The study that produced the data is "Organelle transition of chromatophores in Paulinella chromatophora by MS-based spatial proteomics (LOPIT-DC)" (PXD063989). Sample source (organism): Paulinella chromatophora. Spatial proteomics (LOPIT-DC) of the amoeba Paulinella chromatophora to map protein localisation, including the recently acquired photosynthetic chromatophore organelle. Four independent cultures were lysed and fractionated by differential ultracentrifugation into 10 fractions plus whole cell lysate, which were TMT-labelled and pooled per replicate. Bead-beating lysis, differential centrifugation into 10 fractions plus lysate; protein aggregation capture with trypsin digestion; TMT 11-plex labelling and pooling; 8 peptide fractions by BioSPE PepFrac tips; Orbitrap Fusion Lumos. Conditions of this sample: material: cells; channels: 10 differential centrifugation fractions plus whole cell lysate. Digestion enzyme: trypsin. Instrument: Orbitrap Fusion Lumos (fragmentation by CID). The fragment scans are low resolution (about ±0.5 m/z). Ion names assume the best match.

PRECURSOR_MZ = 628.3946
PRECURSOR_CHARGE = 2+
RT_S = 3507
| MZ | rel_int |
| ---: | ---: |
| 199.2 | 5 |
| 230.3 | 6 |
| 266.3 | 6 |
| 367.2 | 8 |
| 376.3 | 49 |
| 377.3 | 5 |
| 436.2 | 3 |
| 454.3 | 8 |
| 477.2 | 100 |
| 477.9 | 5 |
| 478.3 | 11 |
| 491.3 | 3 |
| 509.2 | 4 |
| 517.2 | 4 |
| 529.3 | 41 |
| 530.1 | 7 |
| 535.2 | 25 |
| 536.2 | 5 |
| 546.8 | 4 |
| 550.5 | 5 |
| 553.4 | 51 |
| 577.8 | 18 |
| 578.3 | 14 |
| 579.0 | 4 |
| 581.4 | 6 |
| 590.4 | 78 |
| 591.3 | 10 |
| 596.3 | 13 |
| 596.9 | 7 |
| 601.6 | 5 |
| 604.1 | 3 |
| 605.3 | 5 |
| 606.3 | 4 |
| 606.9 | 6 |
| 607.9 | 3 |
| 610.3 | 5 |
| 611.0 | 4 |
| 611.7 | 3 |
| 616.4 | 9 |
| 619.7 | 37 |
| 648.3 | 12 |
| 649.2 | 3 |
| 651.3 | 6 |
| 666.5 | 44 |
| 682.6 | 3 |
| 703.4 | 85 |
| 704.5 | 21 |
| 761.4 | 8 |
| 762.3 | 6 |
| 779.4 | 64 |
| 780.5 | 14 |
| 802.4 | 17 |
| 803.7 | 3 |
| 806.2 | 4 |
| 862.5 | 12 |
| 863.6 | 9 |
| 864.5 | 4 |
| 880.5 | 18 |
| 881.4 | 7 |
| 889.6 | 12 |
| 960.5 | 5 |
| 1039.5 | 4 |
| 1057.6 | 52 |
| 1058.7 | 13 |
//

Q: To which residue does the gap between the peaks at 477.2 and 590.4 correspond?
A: The spacing of 113.2 matches leucine or isoleucine (L/I), whose residue mass is 113.1.

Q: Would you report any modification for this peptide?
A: Yes, as follows: a TMT 6/10/11-plex tag on K10.

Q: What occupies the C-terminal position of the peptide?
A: Lysine, i.e. K.

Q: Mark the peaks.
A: b4 at 367.2 | y1 at 376.3 | y1 M+1 at 377.3 | b5-18 at 436.2 | b5 at 454.3 | y2 at 477.2 | y8^2+ at 529.3 | b6-18 at 535.2 | b6-18 M+1 at 536.2 | b6 at 553.4 | y9^2+ at 577.8 | y3 at 590.4 | y3 M+1 at 591.3 | parent-18^2+ at 619.7 | b7-18 at 648.3 | b7-18 M+1 at 649.2 | b7 at 666.5 | y4 at 703.4 | y4 M+1 at 704.5 | b8-18 at 761.4 | b8 at 779.4 | b8 M+1 at 780.5 | y5 at 802.4 | b9-18 at 862.5 | b9 at 880.5 | b9 M+1 at 881.4 | y6 at 889.6 | y7 at 960.5 | y8-18 at 1039.5 | y8 at 1057.6 | y8 M+1 at 1058.7

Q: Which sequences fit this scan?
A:
1) TPPASVLITK(+229.16) - 99%

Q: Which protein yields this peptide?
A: Large ribosomal subunit protein uL11c (rpl11, B1X4C9), residues 72 to 81; it is shared, with other genes numbering 1.

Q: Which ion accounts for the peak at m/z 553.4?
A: The ion at m/z 553.4 is b6, corresponding to the first 6 residues (TPPASV), charge 1+.

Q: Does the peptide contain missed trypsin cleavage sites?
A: There are none.